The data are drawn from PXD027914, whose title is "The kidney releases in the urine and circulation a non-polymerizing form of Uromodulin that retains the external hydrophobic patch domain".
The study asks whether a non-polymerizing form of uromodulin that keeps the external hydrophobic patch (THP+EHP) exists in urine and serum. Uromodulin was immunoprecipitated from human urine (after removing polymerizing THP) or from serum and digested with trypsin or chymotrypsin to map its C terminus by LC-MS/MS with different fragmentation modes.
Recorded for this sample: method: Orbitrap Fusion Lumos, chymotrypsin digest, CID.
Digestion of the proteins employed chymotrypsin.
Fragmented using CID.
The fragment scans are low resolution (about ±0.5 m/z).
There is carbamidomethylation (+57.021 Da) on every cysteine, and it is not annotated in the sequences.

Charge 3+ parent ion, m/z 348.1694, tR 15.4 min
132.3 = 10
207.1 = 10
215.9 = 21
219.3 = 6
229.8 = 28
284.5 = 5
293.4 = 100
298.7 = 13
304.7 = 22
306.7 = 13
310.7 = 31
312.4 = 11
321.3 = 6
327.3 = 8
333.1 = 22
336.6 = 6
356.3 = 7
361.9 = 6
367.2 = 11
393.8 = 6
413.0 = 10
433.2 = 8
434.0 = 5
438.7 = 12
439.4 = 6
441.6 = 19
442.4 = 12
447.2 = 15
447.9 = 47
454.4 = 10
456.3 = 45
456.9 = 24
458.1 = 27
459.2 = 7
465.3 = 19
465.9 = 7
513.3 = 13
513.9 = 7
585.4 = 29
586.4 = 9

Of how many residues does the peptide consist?
The peptide has 8 residues.

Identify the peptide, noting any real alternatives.
CCHPRLSL [99%]

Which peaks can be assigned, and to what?
132.3	y(1)
219.3	y(2)
585.4	y(5)
293.4	y(5)^2+
361.9	y(6)^2+
441.6	y(7)^2+
321.3	b(2)
458.1	b(3)
229.8	b(3)^2+
356.3	b(5)^2+
413.0	b(6)^2+
456.3	b(7)^2+
304.7	b(7)^3+
447.2	b(7)-H2O^2+
459.2	b(3) isotope
586.4	y(5) isotope

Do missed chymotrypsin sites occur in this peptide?
The sequence shows 1: after L6.